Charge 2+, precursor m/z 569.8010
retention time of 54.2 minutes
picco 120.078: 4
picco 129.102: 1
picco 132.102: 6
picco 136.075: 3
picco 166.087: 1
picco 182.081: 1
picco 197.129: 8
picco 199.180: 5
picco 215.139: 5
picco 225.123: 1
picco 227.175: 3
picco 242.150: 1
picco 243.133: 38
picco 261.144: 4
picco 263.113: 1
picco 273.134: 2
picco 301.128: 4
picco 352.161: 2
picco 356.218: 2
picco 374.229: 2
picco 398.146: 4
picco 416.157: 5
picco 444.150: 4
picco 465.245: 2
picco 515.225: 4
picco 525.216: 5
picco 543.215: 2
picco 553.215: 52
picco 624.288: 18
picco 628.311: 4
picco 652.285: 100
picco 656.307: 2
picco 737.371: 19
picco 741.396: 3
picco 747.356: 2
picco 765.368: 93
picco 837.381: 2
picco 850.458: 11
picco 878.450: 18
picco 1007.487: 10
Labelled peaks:
y1+: 132.10
y2+: 261.14
y3+: 374.23
b2+: 301.13
b3+: 416.16
b4+: 553.22
b5+: 652.29
b6+: 765.37
b7+: 878.45
b8+: 1007.49
y2-H2O+: 243.13
y3-H2O+: 356.22
b3-H2O+: 398.15
b6-H2O+: 747.36
a2+: 273.13
a4+: 525.22
a5+: 624.29
a6+: 737.37
a7+: 850.46
int. LI-CO: 199.18
int. LI: 227.18
int. DHV: 352.16
int. DHVL: 465.25
int. YDHV: 515.23
imm Y: 136.08
What it could be:
1. HYDHVLIEL	0.99
PTMs: none | Calculated monoisotopic mass: 1137.5819 Da | Precursor mass error: +4.9 ppm | Matched intensity: 91% | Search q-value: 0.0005 | Taxon: Homo sapiens

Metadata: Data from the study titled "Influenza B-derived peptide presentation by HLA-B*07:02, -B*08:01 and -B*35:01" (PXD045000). Sample source (organism): Homo sapiens. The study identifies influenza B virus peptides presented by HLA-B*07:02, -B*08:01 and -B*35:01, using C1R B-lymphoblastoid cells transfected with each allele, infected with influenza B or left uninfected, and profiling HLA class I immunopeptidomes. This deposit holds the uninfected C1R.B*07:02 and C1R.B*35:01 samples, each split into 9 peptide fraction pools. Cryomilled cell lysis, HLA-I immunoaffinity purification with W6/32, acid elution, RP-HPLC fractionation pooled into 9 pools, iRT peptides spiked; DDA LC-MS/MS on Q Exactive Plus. Sample preparation did not include digestion with a protease.